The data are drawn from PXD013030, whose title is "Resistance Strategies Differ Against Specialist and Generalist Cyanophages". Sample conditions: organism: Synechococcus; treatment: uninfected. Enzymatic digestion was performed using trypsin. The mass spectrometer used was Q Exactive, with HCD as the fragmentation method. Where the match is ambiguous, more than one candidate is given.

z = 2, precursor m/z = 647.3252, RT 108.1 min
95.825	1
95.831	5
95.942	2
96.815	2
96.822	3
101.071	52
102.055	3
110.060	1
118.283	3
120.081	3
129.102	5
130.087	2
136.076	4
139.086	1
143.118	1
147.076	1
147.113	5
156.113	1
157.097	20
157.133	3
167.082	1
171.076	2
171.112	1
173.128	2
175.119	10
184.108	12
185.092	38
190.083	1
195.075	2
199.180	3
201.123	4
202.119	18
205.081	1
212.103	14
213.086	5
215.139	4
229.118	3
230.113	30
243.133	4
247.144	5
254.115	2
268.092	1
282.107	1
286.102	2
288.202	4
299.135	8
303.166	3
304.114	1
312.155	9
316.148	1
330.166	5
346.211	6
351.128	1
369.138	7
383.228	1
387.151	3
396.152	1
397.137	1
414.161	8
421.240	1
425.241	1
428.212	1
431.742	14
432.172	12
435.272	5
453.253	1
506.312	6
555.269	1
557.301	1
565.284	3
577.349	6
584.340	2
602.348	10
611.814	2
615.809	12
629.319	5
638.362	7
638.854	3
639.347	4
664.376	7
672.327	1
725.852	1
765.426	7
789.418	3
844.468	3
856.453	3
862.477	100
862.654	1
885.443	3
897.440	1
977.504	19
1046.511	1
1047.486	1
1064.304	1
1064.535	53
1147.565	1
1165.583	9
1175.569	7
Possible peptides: {"[+57.0215]-ATSDPTSAAFLR": "likely, 65%", "anything else": "unlikely, 35%"}
Marked peaks: 101.071 [a_1], 120.081 [Imm-F], 175.119 [y_1], 185.092 [int DP-CO], 202.119 [a_2], 212.103 [b_2-H2O], 213.086 [int DP], 230.113 [b_2], 286.102 [int TSD-H2O], 288.202 [y_2], 299.135 [b_3-H2O], 304.114 [int TSD], 414.161 [b_4-H2O], 428.212 [int PTSAA], 431.742 [y_8++], 432.172 [b_4], 435.272 [y_3], 506.312 [y_4], 577.349 [y_5], 664.376 [y_6], 765.426 [y_7], 844.468 [y_8-H2O], 862.477 [y_8], 977.504 [y_9], 1064.535 [y_10], 1147.565 [y_11-H2O], 1165.583 [y_11]